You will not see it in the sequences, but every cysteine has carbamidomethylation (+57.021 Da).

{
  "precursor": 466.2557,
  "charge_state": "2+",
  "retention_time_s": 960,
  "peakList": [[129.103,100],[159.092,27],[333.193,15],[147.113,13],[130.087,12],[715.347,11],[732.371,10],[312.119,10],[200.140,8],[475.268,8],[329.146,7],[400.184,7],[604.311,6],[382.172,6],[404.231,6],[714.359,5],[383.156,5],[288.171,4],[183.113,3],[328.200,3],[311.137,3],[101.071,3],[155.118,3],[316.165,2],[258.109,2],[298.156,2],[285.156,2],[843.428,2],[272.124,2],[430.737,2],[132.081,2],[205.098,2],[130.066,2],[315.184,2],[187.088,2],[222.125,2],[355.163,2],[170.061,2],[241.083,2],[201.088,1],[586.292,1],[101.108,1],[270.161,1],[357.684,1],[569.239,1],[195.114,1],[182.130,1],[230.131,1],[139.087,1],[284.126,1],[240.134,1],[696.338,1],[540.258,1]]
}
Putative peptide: AKQEAAWK (prob. 99%)
Modifications: none | Monoisotopic mass: 930.4923 Da | Precursor error: +4.9 ppm | Share of listed intensity explained: 82% | Bonds covered: 7 of 7 | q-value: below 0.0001 | Protein match: ABC transporter substrate-binding protein (HMPREF9195_00521, A0AA87NSU5) | Residues: 329-336 | Observed mass: 930.497 Da | Order not fixed by the main ion series: none
Identified fragments: Imm-Q = 101.071, Imm-K = 101.108, y1-H2O = 129.103, y1-NH3 = 130.087, y1 = 147.113, Imm-W = 159.092, b2-H2O = 182.130, b2-NH3 = 183.113, b2 = 200.140, internal-EA = 201.088, internal-QE = 258.109, internal-EAA = 272.124, internal-QEA-H2O = 311.137, y2-H2O = 315.184, y2-NH3 = 316.165, b3 = 328.200, internal-QEA = 329.146, y2 = 333.193, y6-H2O²⁺ = 357.684, internal-QEAA = 400.184, y3 = 404.231, y7²⁺ = 430.737, y4 = 475.268, y5 = 604.311, y6-H2O = 714.359, y6-NH3 = 715.347, y6 = 732.371

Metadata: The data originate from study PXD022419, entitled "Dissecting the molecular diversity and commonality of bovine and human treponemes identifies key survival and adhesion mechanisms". Sample details: material: cell pellet. Protease for the digest: trypsin. Which instrument? Q Exactive.